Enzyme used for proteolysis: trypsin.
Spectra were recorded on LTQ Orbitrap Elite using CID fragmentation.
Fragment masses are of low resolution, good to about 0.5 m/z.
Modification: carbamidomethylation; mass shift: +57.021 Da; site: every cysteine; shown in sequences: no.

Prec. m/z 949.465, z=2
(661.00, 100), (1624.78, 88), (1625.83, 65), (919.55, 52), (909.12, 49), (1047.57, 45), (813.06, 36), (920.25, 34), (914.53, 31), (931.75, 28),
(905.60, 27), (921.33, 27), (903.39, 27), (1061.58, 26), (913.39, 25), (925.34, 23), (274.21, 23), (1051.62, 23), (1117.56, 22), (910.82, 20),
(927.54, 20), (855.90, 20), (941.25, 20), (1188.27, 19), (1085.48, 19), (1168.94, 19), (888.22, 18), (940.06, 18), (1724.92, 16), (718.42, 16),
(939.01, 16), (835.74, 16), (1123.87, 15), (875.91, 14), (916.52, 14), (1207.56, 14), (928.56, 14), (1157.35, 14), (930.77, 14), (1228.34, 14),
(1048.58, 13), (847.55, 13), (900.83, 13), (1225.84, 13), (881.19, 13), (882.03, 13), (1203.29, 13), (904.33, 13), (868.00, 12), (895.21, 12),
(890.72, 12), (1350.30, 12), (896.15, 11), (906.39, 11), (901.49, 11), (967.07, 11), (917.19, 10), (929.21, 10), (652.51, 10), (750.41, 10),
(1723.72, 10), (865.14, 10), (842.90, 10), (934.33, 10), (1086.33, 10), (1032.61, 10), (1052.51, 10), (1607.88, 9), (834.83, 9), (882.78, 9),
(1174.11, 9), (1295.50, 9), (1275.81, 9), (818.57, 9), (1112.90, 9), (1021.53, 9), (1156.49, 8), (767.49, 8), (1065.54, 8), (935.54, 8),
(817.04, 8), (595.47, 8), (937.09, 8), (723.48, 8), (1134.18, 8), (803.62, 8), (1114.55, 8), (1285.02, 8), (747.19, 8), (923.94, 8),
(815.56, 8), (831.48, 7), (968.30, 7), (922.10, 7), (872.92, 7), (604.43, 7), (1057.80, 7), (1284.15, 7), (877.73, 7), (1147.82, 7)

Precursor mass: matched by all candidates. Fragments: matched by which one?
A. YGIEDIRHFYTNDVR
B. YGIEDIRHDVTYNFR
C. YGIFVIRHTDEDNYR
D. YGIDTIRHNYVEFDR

A, that is, YGIEDIRHFYTNDVR. Matched b and y ions per candidate: 13 for A, 9 for B, 3 for C and 2 for D.

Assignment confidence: 99%
Assignments:
274.21,y2
595.47,y9-18(2+)
604.43,y5
661.00,y10(2+)
718.42,y11(2+)
750.41,y6-17
767.49,y6
813.06,b13(2+)
847.55,b7
868.00,y14(2+)
914.53,y7
1051.62,y8
1052.51,y8 M+1
1114.55,b9-17
1207.56,y9
1624.78,b13
1625.83,b13 M+1
1723.72,b14